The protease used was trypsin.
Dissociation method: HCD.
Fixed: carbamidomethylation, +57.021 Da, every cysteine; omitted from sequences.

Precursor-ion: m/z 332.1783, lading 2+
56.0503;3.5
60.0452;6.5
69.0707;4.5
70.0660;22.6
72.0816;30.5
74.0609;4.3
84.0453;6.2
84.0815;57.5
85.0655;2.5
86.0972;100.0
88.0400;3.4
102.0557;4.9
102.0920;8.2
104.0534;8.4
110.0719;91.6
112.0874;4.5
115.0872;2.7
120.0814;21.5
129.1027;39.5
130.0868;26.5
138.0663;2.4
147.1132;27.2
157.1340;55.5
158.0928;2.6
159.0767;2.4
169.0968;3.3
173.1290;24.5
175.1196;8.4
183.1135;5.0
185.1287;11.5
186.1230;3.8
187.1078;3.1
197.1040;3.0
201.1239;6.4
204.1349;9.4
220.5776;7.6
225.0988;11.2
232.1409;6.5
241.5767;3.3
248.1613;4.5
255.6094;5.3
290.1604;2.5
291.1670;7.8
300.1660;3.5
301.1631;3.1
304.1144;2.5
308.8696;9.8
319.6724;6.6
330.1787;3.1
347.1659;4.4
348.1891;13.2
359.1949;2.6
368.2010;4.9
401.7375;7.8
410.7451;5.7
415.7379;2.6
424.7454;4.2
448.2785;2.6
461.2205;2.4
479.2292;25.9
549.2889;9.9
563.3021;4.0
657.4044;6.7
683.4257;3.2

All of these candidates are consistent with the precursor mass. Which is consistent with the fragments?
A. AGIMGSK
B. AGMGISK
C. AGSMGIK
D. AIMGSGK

Option D, AIMGSGK. b and y ions matched: 2 for A, 1 for B, 1 for C and 6 for D.

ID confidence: 0.99
Fragment assignments: immonium S 60.0452, immonium K-17 84.0815, immonium L/I 86.0972, immonium M 104.0534, y1-18 129.1027, y1-17 130.0868, y1 147.1132, a2 157.1340, b2 185.1287, y2-18 186.1230, y2-17 187.1078, y2 204.1349, y3 291.1670, y4-18 330.1787, y4 348.1891, y5-18 461.2205, y5 479.2292